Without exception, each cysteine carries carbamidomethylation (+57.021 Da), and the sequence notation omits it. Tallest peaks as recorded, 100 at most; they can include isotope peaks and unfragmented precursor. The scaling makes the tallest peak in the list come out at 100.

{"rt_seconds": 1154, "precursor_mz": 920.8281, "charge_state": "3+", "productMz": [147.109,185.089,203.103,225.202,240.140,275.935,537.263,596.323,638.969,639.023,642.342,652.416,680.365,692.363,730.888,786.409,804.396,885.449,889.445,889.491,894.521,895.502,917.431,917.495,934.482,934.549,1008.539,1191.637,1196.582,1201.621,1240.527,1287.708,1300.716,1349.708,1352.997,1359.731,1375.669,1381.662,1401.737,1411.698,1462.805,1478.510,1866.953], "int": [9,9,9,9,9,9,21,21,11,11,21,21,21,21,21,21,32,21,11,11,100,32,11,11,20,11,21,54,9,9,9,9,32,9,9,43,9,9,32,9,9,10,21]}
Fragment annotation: y11 2+ 596.323, b12-NH3 2+ 642.342, b6 652.416, y13 2+ 680.365, b13-H2O 2+ 692.363, y14 2+ 730.888, y17 2+ 885.449, b8 894.521, y11 1191.637, b12 1300.716, y13 1359.731, b13 1401.737, y18 1866.953
Matches:
1) VVRLPSQNPPPDTPAPSYATGQVLQK | 0.60
Neutral mass: 2759.462 Da

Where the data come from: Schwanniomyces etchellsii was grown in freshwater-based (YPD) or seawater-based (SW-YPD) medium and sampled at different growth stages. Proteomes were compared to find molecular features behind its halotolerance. The sample: organism: Schwanniomyces etchellsii; strain: CECT 11406; material: yeast cells. The sample was digested using trypsin. Data acquired on TripleTOF 6600+.